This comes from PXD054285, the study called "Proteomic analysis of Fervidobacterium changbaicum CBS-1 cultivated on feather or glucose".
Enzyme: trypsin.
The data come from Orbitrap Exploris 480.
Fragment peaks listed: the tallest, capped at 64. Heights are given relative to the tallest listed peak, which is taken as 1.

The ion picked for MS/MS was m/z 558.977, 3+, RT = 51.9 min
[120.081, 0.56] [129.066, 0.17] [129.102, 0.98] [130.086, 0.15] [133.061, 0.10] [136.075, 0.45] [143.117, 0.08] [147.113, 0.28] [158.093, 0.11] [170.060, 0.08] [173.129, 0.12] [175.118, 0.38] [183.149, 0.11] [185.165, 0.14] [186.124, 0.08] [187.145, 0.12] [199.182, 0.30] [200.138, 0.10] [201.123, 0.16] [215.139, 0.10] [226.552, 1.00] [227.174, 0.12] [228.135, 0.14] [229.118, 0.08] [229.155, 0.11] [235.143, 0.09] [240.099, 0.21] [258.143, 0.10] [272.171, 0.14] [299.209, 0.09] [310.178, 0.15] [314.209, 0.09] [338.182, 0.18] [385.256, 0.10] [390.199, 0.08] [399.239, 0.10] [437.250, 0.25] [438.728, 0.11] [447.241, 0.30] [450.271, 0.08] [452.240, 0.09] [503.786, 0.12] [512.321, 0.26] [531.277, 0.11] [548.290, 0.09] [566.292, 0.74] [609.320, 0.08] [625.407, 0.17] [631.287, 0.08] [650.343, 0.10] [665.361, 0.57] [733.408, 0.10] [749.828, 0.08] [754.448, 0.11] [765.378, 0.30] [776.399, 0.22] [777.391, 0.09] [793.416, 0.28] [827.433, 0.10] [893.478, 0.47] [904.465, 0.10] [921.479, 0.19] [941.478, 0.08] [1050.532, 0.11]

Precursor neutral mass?
The neutral mass is 1673.909 Da, from (m/z − 1.00728) × 3.

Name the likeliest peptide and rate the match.
VGKNIIEQQVEVYR (confidence 99%)

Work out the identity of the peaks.
129.102 is a2, 136.075 is imm. Y, 158.093 is y1-NH3, 175.118 is y1, 186.124 is internal GK, 199.182 is internal II-CO, 200.138 is internal NI-CO, 201.123 is internal VE-CO, 227.174 is internal II, 228.135 is internal NI, 229.118 is internal VE, 338.182 is y2, 399.239 is b4, 437.250 is y3, 452.240 is y7-H2O²⁺, 512.321 is b5, 548.290 is y4-H2O, 566.292 is y4, 625.407 is b6, 665.361 is y5, 754.448 is b7, 776.399 is y6-NH3, 793.416 is y6, 904.465 is y7-NH3, 921.479 is y7, 1050.532 is y8

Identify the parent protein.
Isoleucine--tRNA ligase (ileS, A0ABX5QSI5), residues 628 to 641.

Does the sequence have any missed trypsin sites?
missed=1; after K3.

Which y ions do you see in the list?
y1, y2, y3, y4, y5, y6, y7 and y8.